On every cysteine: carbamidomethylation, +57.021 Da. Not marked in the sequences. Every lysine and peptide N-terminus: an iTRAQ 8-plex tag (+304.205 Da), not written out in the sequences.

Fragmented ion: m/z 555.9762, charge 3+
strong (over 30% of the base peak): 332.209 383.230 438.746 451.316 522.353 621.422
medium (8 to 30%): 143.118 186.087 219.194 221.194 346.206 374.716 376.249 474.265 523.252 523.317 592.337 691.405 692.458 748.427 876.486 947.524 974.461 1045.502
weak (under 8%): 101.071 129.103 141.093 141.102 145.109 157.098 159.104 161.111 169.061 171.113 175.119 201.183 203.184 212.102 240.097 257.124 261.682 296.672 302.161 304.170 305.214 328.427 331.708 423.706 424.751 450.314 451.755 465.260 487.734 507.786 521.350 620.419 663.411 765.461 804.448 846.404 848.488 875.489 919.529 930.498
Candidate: AFS[+79.9663]VGQAVAK, probability 0.99
PTMs: phosphorylation on S3
Chemical formula: C58[13C]14H121N18[15N]2O22P
Precursor error: -2.7 ppm
Bonds covered: 7 of 9
Residues whose order the peaks leave open: S3-G5
Assigned peaks: imm. Q = 101.071, int VG-CO = 129.103, int AV-CO = 143.118, int VG = 157.098, int AV = 171.113, int GQ = 186.087, int GQA = 257.124, y2^2+ = 261.682, intact tag = 305.214, b1 = 376.249, y1 = 451.316, y2 = 522.353, b2 = 523.317, b3-H3PO4 = 592.337, y3 = 621.422, b4-H3PO4 = 691.405, y4 = 692.458, b5-H3PO4 = 748.427, b5 = 846.404, b6-H3PO4 = 876.486, b7-H3PO4 = 947.524, b6 = 974.461, b7 = 1045.502

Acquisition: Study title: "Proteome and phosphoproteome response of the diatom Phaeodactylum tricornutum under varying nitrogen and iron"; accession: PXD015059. Sample species: Phaeodactylum tricornutum. The sample: material: cells; fraction: fraction 4. Mass spectrometer: LTQ Orbitrap Velos.